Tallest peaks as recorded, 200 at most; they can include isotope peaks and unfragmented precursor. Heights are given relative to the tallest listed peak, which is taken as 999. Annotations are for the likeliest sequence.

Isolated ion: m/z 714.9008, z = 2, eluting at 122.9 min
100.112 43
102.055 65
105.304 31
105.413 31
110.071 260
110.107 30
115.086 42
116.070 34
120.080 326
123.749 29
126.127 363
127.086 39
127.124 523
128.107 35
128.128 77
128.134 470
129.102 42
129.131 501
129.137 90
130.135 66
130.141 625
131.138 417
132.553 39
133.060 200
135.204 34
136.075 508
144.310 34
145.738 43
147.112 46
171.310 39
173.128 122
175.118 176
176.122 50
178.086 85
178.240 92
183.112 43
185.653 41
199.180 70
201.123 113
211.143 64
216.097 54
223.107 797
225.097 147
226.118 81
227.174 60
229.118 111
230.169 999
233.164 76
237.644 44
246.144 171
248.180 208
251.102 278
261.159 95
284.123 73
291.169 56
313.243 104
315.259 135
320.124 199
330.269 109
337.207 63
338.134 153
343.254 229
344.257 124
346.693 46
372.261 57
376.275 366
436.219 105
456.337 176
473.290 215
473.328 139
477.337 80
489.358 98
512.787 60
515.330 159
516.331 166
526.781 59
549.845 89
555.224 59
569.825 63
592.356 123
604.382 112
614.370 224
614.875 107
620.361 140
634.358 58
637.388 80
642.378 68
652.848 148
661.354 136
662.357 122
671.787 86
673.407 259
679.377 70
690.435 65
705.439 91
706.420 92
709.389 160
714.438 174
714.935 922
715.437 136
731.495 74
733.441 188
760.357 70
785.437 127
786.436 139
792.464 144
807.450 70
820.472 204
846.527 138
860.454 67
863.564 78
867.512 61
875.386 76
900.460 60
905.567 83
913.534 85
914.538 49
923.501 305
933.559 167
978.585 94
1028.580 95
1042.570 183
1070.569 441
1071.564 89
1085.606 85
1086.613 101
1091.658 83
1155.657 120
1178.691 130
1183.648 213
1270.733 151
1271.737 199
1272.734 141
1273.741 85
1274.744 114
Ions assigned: y1 (133.060); y2 (246.144); y6 (978.585); y7 (1091.658); y8 (1178.691); b2 (251.102); b3 (338.134); b6 (923.501); b7 (1070.569); b8 (1183.648); y2-NH3 (229.118); y5-NH3 (846.527); b3-H2O (320.124); b7-H2O 2+ (526.781); a2 (223.107); a7 (1042.570); a8 (1155.657); DK(tmt)F internal (620.361); SLDK(tmt) internal (673.407); K(tmt)FII internal (731.495); LDK(tmt)F internal (733.441); imm. F (120.080); imm. Y (136.075); tag ion (230.169); tag reporter (126.127); tag reporter (127.124); tag reporter (128.128); tag reporter (128.134); tag reporter (129.131); tag reporter (129.137); tag reporter (130.135); tag reporter (130.141); tag reporter (131.138); b7 isotope (1071.564)
Best match: SYSLDK(tmt)FIIN
Confidence in the match: confident, 99%
Molecular formula: C64[13C]4H106N13[15N]O19 | Monoisotopic mass: 1427.7863 Da | Matched intensity: 47% | Species: Felis catus | Neutral mass: 1427.787 Da

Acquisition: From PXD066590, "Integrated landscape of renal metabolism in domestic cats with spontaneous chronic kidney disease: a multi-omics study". Source organism: Felis catus. Sample conditions: material: kidney cortex. The sample was digested using trypsin. Spectrometer: Orbitrap Fusion Lumos.